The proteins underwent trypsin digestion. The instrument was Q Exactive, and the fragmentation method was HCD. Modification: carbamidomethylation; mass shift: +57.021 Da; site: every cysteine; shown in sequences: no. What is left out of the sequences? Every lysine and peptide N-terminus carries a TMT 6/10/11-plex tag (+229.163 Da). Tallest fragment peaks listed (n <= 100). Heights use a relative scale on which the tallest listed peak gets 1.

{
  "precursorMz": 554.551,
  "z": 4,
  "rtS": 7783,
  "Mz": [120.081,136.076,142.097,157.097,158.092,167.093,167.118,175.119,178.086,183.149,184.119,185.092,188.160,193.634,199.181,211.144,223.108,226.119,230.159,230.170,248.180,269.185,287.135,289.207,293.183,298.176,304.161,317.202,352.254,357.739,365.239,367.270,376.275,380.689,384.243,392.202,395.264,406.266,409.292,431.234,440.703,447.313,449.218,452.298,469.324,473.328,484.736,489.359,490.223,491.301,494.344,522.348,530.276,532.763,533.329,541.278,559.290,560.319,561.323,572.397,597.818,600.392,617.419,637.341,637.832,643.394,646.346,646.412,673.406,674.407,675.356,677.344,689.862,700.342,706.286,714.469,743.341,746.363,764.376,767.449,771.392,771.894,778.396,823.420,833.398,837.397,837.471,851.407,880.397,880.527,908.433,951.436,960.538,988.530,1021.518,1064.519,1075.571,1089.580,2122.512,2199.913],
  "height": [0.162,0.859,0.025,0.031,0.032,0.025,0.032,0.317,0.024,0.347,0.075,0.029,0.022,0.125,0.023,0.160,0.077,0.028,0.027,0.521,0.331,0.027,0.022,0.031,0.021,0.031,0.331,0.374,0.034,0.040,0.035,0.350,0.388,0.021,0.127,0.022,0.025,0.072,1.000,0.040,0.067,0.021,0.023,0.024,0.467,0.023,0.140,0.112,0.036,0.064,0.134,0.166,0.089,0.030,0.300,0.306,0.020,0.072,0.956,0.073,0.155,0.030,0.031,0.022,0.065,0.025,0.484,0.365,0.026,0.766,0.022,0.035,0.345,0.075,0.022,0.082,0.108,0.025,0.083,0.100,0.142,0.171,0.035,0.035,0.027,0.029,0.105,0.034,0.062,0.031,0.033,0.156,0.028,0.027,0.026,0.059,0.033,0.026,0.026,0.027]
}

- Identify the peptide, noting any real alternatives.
  SPFIYSPIIAHNRGEER
Assignment confidence: near certain, 99%

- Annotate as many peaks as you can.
  175.119: y1 +R | 304.161: y2 +E | 490.223: y4 +GE | 380.689: y6(2+) +NR | 449.218: y7(2+) +H | 484.736: y8(2+) +A | 541.278: y9(2+) +I | 597.818: y10(2+) +I | 646.346: y11(2+) +P | 431.234: y11(3+) | 689.862: y12(2+) +S | 771.392: y13(2+) +Y | 317.202: b1 +S | 561.323: b3 +PF | 674.407: b4 +I | 837.471: b5 +Y | 158.092: y1-17 | 287.135: y2-17 | 743.341: y6-17 | 880.397: y7-17 | 440.703: y7-17(2+) | 951.436: y8-17 | 1064.519: y9-17 | 532.763: y9-17(2+) | 637.341: y11-18(2+) | 637.832: y11-17(2+) | 289.207: a1 | 533.329: a3 | 646.412: a4 | 157.097: int SP-28 | 183.149: int PI-28 | 185.092: int SP | 211.144: int PI | 298.176: int SPI | 395.264: int PIIA | 120.081: imm(F) | 136.076: imm(Y) | 230.170: tag ion | 771.894: y13(2+) iso1

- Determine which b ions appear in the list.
  b1, b3, b4 and b5.

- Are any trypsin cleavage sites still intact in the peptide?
  No cut occurred after R13, so the count is 1.